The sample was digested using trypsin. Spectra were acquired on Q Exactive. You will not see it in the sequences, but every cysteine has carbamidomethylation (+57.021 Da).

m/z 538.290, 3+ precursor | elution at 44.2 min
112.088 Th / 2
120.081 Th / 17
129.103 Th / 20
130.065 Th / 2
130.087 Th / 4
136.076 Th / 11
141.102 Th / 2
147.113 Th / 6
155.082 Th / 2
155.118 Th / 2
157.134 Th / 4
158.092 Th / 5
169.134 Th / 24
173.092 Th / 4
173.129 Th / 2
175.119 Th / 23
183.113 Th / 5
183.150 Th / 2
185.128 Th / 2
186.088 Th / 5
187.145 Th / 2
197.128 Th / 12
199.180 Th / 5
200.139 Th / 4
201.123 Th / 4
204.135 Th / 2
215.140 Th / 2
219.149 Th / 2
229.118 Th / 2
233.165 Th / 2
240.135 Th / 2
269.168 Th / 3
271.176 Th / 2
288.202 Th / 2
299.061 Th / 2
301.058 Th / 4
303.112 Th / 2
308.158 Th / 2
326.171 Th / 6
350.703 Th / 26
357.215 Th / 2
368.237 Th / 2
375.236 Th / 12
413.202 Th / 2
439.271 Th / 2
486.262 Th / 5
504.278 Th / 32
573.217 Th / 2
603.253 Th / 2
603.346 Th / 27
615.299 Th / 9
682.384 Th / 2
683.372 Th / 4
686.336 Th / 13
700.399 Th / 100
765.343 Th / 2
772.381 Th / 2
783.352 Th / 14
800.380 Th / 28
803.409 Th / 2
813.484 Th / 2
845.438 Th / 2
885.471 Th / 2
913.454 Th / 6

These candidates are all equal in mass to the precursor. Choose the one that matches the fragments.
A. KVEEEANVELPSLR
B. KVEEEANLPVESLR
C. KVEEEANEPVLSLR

B, which is KVEEEANLPVESLR. Matching the b and y ions to the spectrum gives 10 for A, 12 for B and 10 for C.

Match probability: 99%
Explained peaks: imm R-NH3 at 112.09, y1-NH3 at 158.09, internal PV-CO at 169.13, internal SL-CO at 173.13, y1 at 175.12, internal SL-H2O at 183.11, internal AN at 186.09, internal PV at 197.13, internal SL at 201.12, internal VE at 229.12, y2-NH3 at 271.18, y2 at 288.20, internal PVE-H2O at 308.16, internal PVE at 326.17, y6^2 at 350.70, b3 at 357.22, y3 at 375.24, internal PVES at 413.20, y4 at 504.28, y5 at 603.35, b5 at 615.30, y6-H2O at 682.38, y6-NH3 at 683.37, b6 at 686.34, y6 at 700.40, a7 at 772.38, b7-NH3 at 783.35, b7 at 800.38, y7 at 813.48